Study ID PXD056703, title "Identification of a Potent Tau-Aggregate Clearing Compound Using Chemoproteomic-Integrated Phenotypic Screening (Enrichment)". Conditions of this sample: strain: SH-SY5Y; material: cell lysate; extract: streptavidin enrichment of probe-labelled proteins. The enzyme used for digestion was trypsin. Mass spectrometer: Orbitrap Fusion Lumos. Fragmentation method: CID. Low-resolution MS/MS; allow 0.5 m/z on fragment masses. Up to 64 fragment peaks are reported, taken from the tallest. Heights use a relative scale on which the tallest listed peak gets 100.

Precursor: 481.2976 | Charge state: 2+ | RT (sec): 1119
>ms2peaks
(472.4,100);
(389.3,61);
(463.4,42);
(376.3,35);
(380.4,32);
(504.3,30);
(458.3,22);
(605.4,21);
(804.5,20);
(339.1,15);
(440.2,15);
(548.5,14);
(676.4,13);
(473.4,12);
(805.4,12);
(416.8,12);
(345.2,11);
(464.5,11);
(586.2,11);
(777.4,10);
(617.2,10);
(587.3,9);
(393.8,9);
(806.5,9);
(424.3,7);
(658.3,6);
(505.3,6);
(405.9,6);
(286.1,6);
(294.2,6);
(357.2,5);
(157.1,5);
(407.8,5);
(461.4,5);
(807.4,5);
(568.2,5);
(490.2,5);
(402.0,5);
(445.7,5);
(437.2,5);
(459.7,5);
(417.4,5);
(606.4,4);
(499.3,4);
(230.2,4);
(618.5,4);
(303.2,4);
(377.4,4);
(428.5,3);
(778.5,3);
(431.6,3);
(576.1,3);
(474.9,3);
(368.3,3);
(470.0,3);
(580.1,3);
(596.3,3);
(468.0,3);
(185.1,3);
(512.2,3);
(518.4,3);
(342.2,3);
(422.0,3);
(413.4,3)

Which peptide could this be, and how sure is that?
LATATGAK(tmt)
Estimated probability: 0.99

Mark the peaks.
472.4: p-H2O++, 389.3: y6++, 376.3: y1, 380.4: y6-H2O++, 504.3: y3, 458.3: b5, 605.4: y4, 339.1: b4-H2O or y5++, 440.2: b5-H2O, 676.4: y5, 586.2: b7, 777.4: y6, 658.3: y5-H2O, 505.3: y3 isotope, 286.1: b3, 357.2: b4, 157.1: a2, 568.2: b7-H2O, 606.4: y4 isotope, 377.4: y1 isotope, 778.5: y6 isotope, 185.1: b2

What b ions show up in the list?
b2, b3, b4, b5 and b7.

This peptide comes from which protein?
WD repeat-containing protein 11 (WDR11, Q9BZH6), residues 215 to 222.

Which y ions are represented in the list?
y1, y3, y4, y5 and y6.